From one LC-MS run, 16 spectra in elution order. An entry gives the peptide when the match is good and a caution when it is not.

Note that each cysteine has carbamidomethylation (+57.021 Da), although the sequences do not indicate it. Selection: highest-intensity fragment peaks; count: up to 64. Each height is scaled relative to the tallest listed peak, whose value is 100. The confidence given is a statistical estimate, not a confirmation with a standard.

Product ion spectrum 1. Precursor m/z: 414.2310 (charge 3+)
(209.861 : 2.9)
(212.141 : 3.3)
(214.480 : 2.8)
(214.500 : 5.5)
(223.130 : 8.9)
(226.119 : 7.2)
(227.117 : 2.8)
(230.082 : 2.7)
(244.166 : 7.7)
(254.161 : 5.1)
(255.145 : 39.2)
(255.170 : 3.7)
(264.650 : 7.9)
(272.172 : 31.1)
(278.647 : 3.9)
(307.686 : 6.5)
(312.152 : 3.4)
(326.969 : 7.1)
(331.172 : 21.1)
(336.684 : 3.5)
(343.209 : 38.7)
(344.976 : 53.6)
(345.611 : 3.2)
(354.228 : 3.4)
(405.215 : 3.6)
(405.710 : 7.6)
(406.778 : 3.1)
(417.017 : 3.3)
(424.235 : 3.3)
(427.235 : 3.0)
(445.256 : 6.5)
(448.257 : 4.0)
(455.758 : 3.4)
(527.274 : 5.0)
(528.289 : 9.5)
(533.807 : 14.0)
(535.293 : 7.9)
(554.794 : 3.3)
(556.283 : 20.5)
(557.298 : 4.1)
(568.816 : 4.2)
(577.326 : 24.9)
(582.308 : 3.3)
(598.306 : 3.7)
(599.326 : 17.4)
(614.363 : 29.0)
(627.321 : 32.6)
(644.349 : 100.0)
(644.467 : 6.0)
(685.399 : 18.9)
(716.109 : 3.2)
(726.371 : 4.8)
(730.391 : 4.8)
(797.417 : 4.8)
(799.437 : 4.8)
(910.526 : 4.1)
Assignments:
272.172  y2
343.209  y3
614.363  y5
307.686  y5^2
685.399  y6
455.758  y8^2
533.807  y9^2
577.326  y10^2
331.172  b3
556.283  b5
278.647  b5^2
627.321  b6
254.161  y2-H2O
255.145  y2-NH3
568.816  y10-NH3^2
405.215  b7-H2O^2
405.710  b7-NH3^2
528.289  a5
599.326  a6
226.119  int PQ
Ranking:
1) SSRPQAK(lac)AAPR: probable
Intensity explained: 53% | Organism: Homo sapiens | Observed mass: 1239.671 Da

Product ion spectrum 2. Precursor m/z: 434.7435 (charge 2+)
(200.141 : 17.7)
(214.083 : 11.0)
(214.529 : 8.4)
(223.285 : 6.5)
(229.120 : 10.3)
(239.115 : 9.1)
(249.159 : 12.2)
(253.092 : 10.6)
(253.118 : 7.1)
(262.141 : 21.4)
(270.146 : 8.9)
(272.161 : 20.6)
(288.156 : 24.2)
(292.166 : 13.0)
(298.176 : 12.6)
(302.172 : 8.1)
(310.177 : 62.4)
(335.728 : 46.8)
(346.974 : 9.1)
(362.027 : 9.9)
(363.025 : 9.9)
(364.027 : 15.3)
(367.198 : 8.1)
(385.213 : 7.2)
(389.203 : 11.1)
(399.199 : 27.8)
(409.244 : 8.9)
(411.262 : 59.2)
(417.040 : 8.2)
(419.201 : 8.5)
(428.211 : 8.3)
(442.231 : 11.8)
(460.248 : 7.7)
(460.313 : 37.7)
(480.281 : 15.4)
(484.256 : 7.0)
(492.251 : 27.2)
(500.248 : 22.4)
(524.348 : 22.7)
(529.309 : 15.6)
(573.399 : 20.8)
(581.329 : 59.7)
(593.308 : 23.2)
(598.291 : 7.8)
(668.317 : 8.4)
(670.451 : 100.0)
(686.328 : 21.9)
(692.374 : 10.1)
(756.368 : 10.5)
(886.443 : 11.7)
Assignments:
310.177  y2
409.244  y3
480.281  y4
581.329  y5
288.156  b2
389.203  b3
292.166  y2-H2O
270.146  b2-H2O
442.231  b4-H2O
272.161  int TAV
Ranking:
1) SK(lac)TAVYK: probable
Intensity explained: 25% | Organism: Homo sapiens | Observed mass: 867.472 Da

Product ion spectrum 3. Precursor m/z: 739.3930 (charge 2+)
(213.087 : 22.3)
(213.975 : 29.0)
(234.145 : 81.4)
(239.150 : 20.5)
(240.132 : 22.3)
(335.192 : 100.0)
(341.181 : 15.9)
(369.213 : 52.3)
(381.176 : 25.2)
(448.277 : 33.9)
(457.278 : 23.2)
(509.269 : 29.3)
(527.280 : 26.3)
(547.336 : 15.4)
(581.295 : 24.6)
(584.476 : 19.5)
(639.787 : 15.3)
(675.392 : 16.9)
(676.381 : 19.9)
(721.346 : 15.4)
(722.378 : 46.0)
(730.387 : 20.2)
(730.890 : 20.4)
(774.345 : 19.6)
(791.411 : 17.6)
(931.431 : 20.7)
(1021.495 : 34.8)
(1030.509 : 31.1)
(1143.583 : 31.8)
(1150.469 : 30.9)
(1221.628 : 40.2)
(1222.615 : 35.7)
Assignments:
234.145  y2
335.192  y3
448.277  y4
547.336  y5
676.381  y6
791.411  y7
1021.495  y9
1221.628  y10
457.278  b3
931.431  b7
1030.509  b8
1143.583  b9
239.150  b2-H2O
240.132  b2-NH3
730.387  precursor-H2O^2
730.890  precursor-NH3^2
Ranking:
1) KQK(lac)TEDEVLTSK: favoured
Observed mass: 1476.771 Da

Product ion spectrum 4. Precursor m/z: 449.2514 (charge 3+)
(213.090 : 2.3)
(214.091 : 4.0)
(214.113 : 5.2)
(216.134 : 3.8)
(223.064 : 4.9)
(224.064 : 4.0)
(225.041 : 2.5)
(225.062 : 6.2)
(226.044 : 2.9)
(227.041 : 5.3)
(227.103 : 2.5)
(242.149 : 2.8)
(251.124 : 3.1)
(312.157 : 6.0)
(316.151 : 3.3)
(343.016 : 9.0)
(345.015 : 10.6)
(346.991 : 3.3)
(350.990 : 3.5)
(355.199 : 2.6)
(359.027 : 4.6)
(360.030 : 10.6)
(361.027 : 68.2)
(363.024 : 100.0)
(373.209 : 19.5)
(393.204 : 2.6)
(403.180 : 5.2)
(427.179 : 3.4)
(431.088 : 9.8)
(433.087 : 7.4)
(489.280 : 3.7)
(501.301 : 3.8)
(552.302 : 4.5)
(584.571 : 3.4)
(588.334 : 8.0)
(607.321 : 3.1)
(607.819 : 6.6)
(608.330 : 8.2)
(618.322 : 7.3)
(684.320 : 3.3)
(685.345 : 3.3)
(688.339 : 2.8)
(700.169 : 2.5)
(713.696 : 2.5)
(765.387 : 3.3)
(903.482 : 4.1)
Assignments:
373.209  y3
501.301  y4
588.334  y5
903.482  y8
552.302  y9^2
242.149  b2
355.199  y3-H2O
607.321  y10-H2O^2
607.819  y10-NH3^2
Ranking:
1) IQK(lac)DSLSKPEK with an M+1 precursor: uncertain
Observed mass: 1344.732 Da (M+1 peak)

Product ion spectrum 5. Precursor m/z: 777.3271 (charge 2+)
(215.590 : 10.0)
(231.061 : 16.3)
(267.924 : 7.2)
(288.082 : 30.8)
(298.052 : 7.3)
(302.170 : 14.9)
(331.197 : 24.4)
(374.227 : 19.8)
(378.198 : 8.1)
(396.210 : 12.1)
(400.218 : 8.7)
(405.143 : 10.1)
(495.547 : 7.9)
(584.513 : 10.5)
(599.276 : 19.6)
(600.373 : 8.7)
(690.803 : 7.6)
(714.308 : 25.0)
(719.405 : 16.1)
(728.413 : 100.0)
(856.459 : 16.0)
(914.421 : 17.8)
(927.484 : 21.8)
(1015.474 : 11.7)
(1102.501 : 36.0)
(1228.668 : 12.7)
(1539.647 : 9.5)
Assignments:
599.276  y5
714.308  y6
914.421  y7
1015.474  y8
1102.501  y9
231.061  b2
288.082  b3
Ranking:
1) DDGYSTK(lac)DSYSSR with an M+1 precursor: probable
Intensity explained: 32% | Observed mass: 1552.640 Da (M+1 peak)

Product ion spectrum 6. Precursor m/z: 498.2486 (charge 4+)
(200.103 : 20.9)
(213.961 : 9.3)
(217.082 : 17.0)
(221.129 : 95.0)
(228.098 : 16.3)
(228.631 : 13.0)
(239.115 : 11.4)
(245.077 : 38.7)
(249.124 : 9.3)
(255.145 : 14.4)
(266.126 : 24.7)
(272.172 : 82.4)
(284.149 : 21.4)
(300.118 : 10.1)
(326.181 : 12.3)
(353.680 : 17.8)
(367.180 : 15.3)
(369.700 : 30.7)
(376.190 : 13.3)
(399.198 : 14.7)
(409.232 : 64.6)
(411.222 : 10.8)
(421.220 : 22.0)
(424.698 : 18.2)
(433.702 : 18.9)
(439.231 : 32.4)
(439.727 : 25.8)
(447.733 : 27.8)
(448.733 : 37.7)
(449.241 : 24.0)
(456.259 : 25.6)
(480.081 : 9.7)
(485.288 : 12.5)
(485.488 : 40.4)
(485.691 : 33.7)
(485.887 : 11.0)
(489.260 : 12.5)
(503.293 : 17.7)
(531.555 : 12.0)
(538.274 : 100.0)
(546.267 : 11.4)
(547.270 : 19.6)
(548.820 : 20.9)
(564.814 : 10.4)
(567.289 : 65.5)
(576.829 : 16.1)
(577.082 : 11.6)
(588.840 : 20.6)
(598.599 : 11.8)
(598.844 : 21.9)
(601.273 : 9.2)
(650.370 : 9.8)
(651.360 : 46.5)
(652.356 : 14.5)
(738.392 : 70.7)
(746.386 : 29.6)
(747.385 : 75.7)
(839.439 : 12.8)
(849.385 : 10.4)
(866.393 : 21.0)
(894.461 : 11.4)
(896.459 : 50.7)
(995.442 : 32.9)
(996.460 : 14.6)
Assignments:
272.172  y2
409.232  y3
538.274  y4
651.360  y5
326.181  y5^2
738.392  y6
369.700  y6^2
839.439  y7
896.459  y8
448.733  y8^2
439.231  b3
567.289  b4
284.149  b4^2
376.190  b6^2
866.393  b7
433.702  b7^2
995.442  b8
255.145  y2-NH3
411.222  y7-H2O^2
439.727  y8-H2O^2
489.260  y9-H2O^2
421.220  b3-H2O
849.385  b7-NH3
424.698  b7-H2O^2
217.082  int DE-CO
239.115  int TH
245.077  int DE
266.126  int HQ
300.118  int PSD
Ranking:
1) K(lac)THQPSDEVGTSIEHPR: favoured
Observed mass: 1988.965 Da

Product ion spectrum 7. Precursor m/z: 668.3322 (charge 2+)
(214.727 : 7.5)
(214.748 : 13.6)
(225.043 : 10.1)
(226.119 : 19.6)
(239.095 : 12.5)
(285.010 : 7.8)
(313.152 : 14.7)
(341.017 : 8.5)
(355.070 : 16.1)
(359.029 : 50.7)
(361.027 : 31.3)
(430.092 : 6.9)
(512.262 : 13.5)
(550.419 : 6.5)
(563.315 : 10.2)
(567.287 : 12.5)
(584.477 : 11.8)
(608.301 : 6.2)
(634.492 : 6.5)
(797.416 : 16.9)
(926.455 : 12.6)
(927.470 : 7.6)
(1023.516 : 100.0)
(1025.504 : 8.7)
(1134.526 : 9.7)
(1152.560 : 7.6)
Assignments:
563.315  y4
797.416  y6
926.455  y7
1023.516  y8
512.262  y8^2
313.152  b3
567.287  y9-H2O^2
226.119  int PQ
Ranking:
1) SPQPESFK(lac)TSR: outside chance
Observed mass: 1334.650 Da

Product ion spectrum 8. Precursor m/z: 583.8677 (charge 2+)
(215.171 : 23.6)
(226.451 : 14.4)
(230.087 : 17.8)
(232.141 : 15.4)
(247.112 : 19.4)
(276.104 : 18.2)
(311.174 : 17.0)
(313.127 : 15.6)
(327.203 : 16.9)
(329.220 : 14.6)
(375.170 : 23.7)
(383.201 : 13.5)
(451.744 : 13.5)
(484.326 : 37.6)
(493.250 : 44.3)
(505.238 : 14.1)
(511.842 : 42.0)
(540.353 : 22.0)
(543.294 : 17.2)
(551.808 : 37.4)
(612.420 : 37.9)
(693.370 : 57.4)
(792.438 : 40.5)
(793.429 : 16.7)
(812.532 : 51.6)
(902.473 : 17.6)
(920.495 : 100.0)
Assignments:
484.326  y4
612.420  y5
812.532  y6
511.842  y8^2
540.353  y9^2
Ranking:
1) SGPIK(lac)KPVLR: probable
Intensity explained: 25% | Organism: Homo sapiens | Observed mass: 1165.721 Da

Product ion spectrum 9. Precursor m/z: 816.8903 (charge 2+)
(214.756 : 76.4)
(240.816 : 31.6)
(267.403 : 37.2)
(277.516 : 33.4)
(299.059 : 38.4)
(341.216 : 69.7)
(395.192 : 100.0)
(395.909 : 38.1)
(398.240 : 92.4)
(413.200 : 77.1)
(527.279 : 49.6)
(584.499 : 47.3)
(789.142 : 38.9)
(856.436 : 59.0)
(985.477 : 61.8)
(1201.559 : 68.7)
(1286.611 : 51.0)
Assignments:
341.216  y3
398.240  y4
527.279  y5
856.436  y8
985.477  y9
1201.559  y11
413.200  b3-H2O
Ranking:
1) ETK(lac)SEETLDEGPPK with an M+1 precursor: uncertain
Observed mass: 1631.766 Da (M+1 peak)

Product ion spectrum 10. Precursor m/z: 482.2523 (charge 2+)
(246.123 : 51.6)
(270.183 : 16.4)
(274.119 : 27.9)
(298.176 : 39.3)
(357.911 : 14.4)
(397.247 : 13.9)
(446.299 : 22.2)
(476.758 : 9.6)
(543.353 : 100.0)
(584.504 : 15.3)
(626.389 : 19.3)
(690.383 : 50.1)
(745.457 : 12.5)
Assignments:
446.299  y3
543.353  y4
690.383  y5
274.119  b2
626.389  y5-CH4SO
246.123  a2
270.183  int PK(lac)-CO
298.176  int PK(lac)
397.247  int PK(lac)V
Ranking:
1) SWM(ox)PK(lac)VK: probable
2) SWM(ox)PKVK(lac): outside chance
Intensity explained: 87% | Organism: Homo sapiens | Observed mass: 962.490 Da

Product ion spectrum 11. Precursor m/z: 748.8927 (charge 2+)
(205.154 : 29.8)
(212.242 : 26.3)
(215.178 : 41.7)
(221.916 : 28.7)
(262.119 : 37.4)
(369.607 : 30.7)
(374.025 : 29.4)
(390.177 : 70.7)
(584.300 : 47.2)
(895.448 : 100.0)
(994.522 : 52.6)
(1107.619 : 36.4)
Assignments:
895.448  y6
994.522  y7
262.119  b2
390.177  b3
Ranking:
1) FNQLVEQYK(lac)QK: outside chance
Observed mass: 1495.771 Da

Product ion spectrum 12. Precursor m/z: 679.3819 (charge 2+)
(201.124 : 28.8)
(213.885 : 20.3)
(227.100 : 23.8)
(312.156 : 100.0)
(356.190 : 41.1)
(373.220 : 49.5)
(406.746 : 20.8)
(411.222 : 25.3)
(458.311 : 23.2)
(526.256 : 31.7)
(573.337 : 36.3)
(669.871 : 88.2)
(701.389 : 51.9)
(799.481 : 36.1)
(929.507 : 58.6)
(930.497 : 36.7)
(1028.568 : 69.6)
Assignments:
373.220  y3
573.337  y5
701.389  y6
929.507  y8
1028.568  y9
356.190  y3-NH3
312.156  b2-NH3
411.222  b3-NH3
526.256  b4-NH3
669.871  precursor-H2O^2
201.124  int SL
Ranking:
1) QK(lac)VDLQSLPTR with an M+1 precursor: probable
Intensity explained: 78% | Organism: Homo sapiens | Observed mass: 1356.749 Da (M+1 peak)

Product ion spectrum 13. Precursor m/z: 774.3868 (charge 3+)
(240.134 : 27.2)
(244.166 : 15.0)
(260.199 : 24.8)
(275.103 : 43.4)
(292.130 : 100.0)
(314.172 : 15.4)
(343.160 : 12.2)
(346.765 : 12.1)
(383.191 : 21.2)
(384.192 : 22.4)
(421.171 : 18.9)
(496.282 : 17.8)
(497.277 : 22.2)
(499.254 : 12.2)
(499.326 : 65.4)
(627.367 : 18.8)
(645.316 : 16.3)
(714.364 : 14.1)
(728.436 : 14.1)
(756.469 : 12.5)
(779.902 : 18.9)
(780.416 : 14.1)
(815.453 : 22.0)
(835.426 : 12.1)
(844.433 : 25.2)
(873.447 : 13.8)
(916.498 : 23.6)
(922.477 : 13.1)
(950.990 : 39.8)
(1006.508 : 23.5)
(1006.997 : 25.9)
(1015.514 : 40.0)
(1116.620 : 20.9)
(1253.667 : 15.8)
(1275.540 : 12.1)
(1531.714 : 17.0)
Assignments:
260.199  y2
499.326  y5
728.436  y8
815.453  y9
916.498  y10
1116.620  y11
1253.667  y12
779.902  y15^2
844.433  y16^2
922.477  y18^2
950.990  y19^2
1015.514  y20^2
292.130  b2
421.171  b3
835.426  y16-H2O^2
1006.508  y20-H2O^2
1006.997  y20-NH3^2
275.103  b2-NH3
240.134  int APA
343.160  int EGGV
Ranking:
1) YQEGGVESAFHK(lac)TSTGAPAAIK: probable
Intensity explained: 70% | Organism: Homo sapiens | Observed mass: 2320.139 Da

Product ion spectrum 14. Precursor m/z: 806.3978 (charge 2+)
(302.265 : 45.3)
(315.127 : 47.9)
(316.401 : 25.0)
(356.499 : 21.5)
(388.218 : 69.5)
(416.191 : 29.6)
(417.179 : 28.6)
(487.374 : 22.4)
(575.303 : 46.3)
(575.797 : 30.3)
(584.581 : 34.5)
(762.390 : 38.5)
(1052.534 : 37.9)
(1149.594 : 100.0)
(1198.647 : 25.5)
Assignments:
388.218  y4
1052.534  y9
1149.594  y10
575.303  y10^2
315.127  b3
Ranking:
1) QEGFPPK(lac)GYFPSGK with an M+1 precursor: uncertain
Observed mass: 1610.781 Da (M+1 peak)

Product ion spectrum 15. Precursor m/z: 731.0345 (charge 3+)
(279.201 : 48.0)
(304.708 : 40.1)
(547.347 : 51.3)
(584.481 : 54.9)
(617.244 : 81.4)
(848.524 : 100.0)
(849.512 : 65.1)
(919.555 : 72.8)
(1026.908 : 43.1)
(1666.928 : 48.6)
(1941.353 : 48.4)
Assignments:
547.347  y4
848.524  y7
919.555  y8
617.244  b5
Ranking:
1) KEDEDPQDGGSLASTLSK(lac)LK with an M+1 precursor: outside chance
Observed mass: 2190.082 Da (M+1 peak)

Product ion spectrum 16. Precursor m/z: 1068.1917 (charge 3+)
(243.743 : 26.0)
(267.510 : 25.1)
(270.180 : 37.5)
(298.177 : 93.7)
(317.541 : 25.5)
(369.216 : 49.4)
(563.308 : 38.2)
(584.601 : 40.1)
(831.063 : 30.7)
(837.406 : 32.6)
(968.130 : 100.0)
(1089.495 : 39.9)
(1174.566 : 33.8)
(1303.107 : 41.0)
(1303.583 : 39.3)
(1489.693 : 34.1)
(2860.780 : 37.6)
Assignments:
563.308  y5
1489.693  y14
837.406  y16^2
1089.495  y22^2
1174.566  y24^2
1303.107  y27^2
968.130  y29^3
369.216  int PK(lac)A
Ranking:
1) LSVPK(lac)AGEGLGTSSGDAISGTDHNSLDSSLTR with an M+1 precursor: uncertain
Observed mass: 3201.553 Da (M+1 peak)

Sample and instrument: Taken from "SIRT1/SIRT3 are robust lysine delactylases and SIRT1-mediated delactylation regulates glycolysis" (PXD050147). The sample under study is from Homo sapiens. The sample: strain: HepG2; material: cells; health: hepatoblastoma; genotype: SIRT1 knockout; extract: lysine lactylation peptide enrichment (pan anti-Kla). Cleavage enzyme: trypsin. Instrument = Q Exactive HF; fragmentation = HCD.